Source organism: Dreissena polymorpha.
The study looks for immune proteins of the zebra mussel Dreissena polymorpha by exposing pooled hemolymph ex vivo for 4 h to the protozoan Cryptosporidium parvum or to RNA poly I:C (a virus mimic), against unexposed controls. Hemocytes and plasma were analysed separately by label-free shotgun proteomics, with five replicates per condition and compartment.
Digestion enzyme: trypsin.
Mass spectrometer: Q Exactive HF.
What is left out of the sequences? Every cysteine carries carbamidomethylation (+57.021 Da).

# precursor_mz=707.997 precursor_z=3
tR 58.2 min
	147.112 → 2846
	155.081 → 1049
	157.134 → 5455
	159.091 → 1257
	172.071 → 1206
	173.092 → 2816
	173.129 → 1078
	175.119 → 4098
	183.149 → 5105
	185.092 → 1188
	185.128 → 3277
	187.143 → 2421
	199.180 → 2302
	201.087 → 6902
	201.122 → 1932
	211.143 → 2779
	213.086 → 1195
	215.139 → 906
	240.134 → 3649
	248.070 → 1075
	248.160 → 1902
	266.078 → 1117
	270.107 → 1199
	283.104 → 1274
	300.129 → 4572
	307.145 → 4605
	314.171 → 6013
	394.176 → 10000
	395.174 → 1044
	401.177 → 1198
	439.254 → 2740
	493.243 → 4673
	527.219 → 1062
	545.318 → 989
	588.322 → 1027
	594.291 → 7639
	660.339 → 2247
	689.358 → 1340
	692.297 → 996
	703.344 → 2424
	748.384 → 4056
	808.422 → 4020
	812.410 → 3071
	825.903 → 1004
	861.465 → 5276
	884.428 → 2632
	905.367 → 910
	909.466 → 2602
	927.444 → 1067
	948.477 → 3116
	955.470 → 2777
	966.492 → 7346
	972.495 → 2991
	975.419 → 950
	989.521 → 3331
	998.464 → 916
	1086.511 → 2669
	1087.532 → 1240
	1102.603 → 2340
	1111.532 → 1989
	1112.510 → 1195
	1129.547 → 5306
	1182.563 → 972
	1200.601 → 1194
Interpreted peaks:
* 147.112 = y1 +K
* 307.145 = y2 +C
* 394.176 = y3 +S
* 493.243 = y4 +V
* 594.291 = y5 +T
* 808.422 = y7 +TL
* 909.466 = y8 +T
* 966.492 = y9 +G
* 1129.547 = y10 +Y
* 1200.601 = y11 +A
* 172.071 = b2 +NG
* 300.129 = b3 +Q
* 401.177 = b4 +T
* 692.297 = b7 +SGF
* 689.358 = y6-H2O
* 948.477 = y9-H2O
* 1111.532 = y10-H2O
* 283.104 = b3-NH3
* 527.219 = b6-H2O
* 905.367 = b9-NH3
* 975.419 = b10-H2O
* 155.081 = TA-H2O internal
* 173.092 = TA internal
* 173.129 = TV-CO internal
* 187.143 = TL-CO internal
* 201.122 = TV internal
* 215.139 = TL internal
* 248.070 = SC internal
Best hit: NGQTSGFETAYGTTLTVSCK (confident)
Modified residues: only the fixed ones; Chemical formula: C89H140N24O34S; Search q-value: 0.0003; From protein: Sushi, von Willebrand factor type A, EGF and pentraxin domain-containing protein 1 (DPMN_082738, A0A9D3Y9T2); Location: 2389-2408; Species: Dreissena polymorpha; Precursor neutral mass: 2120.969 Da